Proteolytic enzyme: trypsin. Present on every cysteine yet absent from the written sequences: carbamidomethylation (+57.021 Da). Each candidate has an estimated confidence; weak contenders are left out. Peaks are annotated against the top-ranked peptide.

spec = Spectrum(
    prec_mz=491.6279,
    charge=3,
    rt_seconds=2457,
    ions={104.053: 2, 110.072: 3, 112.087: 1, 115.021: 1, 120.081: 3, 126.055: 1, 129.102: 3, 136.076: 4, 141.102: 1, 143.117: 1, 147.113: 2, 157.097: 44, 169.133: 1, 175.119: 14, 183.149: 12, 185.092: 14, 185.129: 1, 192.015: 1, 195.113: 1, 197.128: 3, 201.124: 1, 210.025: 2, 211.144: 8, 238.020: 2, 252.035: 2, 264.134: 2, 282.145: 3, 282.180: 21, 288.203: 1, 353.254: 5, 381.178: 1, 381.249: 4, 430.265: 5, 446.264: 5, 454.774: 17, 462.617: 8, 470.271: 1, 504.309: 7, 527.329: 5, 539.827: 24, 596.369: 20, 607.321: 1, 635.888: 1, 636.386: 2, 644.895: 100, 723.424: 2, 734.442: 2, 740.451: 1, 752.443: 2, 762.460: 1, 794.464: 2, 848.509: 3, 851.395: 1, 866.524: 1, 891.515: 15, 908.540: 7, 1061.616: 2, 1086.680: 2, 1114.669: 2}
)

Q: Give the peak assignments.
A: y1 +R (175.12); y2 +L (288.20); y5 +PAA (527.33); y7 +GR (740.45); y9 +PA (908.54); y9²⁺ (454.77); y10²⁺ +V (504.31); y11²⁺ +A (539.83); y12²⁺ +L (596.37); y13²⁺ +P (644.90); y13³⁺ (430.27); y14³⁺ +P (462.62); b2 +SP (185.09); b3 +P (282.15); y7-NH3 (723.42); y8-NH3 (794.46); y9-NH3 (891.52); y9-NH3²⁺ (446.26); y11-NH3 (1061.62); y13-NH3²⁺ (636.39); b3-H2O (264.13); a2 (157.10); internal-VP-CO (169.13); internal-PL-CO (183.15); internal-LA (185.13); internal-PP (195.11); internal-VP (197.13); internal-PL (211.14); internal-PLA (282.18); internal-PLAV (381.25); imm(R-NH3) (112.09)

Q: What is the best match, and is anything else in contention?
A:
* SPPLAVPAGRPAALR | 99%